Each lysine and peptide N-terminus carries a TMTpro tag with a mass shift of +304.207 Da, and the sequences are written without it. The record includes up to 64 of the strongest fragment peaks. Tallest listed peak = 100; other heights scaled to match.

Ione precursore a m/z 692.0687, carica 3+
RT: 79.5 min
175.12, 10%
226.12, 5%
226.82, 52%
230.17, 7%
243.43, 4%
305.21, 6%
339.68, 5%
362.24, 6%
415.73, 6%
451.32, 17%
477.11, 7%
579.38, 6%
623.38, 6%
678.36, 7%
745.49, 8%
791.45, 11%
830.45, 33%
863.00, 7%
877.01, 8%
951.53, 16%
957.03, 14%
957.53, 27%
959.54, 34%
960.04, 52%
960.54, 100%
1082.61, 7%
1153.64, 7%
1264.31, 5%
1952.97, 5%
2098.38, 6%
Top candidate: GMAGGLIAIRPPVGSAFR
Reliability: 90%
Modified residues: only the fixed ones
Calculated mass: 2073.1842 Da
Error: +0.0 ppm
Bond coverage: 6 of 17
Residues the ladder does not order: M2-G5, I7-R10, P11-A16
Assigned peaks: 175.12 y1, 305.21 whole tag, 362.24 b1, 415.73 y8++, 678.36 b5, 791.45 b6, 830.45 y8, 877.01 b16++, 1082.61 y10-NH3, 1153.64 y11-NH3

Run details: The enzyme used for digestion was trypsin. The instrument used was Orbitrap Fusion Lumos.